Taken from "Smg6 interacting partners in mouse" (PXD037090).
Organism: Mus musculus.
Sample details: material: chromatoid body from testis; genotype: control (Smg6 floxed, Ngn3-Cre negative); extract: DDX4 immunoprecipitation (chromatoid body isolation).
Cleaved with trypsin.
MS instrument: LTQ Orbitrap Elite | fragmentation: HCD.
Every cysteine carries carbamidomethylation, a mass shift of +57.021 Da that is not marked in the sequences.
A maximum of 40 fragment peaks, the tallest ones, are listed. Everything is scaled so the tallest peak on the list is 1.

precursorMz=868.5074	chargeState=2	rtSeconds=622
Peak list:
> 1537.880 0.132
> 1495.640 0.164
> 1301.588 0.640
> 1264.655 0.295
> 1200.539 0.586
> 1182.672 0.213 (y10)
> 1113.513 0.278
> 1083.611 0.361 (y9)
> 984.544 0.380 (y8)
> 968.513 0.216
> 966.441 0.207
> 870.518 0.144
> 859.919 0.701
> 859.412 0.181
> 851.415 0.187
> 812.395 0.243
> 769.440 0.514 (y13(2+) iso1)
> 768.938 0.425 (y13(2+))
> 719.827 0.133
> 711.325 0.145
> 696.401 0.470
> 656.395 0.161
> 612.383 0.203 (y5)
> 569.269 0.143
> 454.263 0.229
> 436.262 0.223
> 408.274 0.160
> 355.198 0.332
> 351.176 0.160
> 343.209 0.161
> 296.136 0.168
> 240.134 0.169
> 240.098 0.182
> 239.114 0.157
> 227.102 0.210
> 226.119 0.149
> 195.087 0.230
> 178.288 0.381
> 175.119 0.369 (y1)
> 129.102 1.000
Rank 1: AKPEKVVDEKPLNIR - 0.90
Mods: none; Molecular formula: C77H134N22O23; Explained intensity: 22%; Bonds covered: 6 of 14; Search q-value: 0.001; From protein: Apoptotic chromatin condensation inducer in the nucleus (Acin1, Q9JIX8); Neutral mass: 1735.000 Da; Order taken from the database: A1-K2, P3-K5, D8-K10, P11-I14